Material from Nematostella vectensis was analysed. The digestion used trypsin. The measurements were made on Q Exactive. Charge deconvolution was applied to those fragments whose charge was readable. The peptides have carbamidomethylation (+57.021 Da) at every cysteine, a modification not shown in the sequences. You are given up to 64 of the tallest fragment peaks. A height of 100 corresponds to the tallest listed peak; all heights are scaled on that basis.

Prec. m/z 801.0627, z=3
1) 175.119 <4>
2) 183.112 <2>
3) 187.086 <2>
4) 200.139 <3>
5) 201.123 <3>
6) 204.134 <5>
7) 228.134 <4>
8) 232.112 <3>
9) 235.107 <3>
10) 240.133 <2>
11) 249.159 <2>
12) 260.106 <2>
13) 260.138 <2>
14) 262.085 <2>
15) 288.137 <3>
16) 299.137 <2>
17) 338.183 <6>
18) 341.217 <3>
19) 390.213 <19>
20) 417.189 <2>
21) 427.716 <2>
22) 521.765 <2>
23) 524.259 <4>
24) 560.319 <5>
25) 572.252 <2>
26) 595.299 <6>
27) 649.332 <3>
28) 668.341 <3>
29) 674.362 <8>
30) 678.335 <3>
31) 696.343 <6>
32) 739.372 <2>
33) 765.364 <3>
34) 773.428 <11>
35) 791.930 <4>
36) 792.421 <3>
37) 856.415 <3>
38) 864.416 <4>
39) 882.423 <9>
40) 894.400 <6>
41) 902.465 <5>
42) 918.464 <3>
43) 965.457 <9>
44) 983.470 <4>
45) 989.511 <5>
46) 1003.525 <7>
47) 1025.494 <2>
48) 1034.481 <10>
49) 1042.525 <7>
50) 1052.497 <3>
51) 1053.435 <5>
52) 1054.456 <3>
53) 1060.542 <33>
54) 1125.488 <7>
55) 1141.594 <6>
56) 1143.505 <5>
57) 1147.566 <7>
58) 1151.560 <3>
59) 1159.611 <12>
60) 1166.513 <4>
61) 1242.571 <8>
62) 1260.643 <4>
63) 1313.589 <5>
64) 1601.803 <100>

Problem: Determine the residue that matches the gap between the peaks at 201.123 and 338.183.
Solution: A residue mass of 137.059, that of histidine (H), matches the observed gap of 137.060.

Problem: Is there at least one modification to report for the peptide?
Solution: None.

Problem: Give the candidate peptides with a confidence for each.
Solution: {"SIHWATWTCVVGTEVNGIWGK": "99%"}

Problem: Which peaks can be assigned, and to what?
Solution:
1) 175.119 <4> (none)
2) 183.112 <2> (b(2)-H2O)
3) 187.086 <2> (none)
4) 200.139 <3> (none)
5) 201.123 <3> (b(2))
6) 204.134 <5> (y(2))
7) 228.134 <4> (none)
8) 232.112 <3> (internal CV-CO)
9) 235.107 <3> (none)
10) 240.133 <2> (none)
11) 249.159 <2> (none)
12) 260.106 <2> (internal CV)
13) 260.138 <2> (none)
14) 262.085 <2> (internal TC)
15) 288.137 <3> (none)
16) 299.137 <2> (none)
17) 338.183 <6> (b(3))
18) 341.217 <3> (none)
19) 390.213 <19> (y(3))
20) 417.189 <2> (none)
21) 427.716 <2> (none)
22) 521.765 <2> (y(10)-H2O++)
23) 524.259 <4> (b(4))
24) 560.319 <5> (y(5))
25) 572.252 <2> (b(9)++)
26) 595.299 <6> (b(5))
27) 649.332 <3> (none)
28) 668.341 <3> (none)
29) 674.362 <8> (y(6))
30) 678.335 <3> (b(6)-H2O)
31) 696.343 <6> (b(6))
32) 739.372 <2> (none)
33) 765.364 <3> (none)
34) 773.428 <11> (y(7))
35) 791.930 <4> (none)
36) 792.421 <3> (none)
37) 856.415 <3> (none)
38) 864.416 <4> (b(15)++)
39) 882.423 <9> (b(7))
40) 894.400 <6> (none)
41) 902.465 <5> (y(8))
42) 918.464 <3> (none)
43) 965.457 <9> (b(8)-H2O)
44) 983.470 <4> (b(8))
45) 989.511 <5> (none)
46) 1003.525 <7> (y(9))
47) 1025.494 <2> (none)
48) 1034.481 <10> (none)
49) 1042.525 <7> (y(10)-H2O)
50) 1052.497 <3> (none)
51) 1053.435 <5> (none)
52) 1054.456 <3> (none)
53) 1060.542 <33> (y(10))
54) 1125.488 <7> (b(9)-H2O)
55) 1141.594 <6> (y(11)-H2O)
56) 1143.505 <5> (b(9))
57) 1147.566 <7> (none)
58) 1151.560 <3> (none)
59) 1159.611 <12> (y(11))
60) 1166.513 <4> (none)
61) 1242.571 <8> (b(10))
62) 1260.643 <4> (none)
63) 1313.589 <5> (none)
64) 1601.803 <100> (none)

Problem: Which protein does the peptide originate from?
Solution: Echinoderm microtubule-associated protein-like 6 (NEMVEDRAFT_v1g83511, A7RIZ6), residues 494 to 514.

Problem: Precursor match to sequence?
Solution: The calculated m/z equals 801.0634; accordingly, the error equals -0.9 ppm.

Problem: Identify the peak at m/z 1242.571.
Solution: m/z 1242.571 corresponds to b(10), i.e. the first 10 residues (SIHWATWTCV), charge 1+.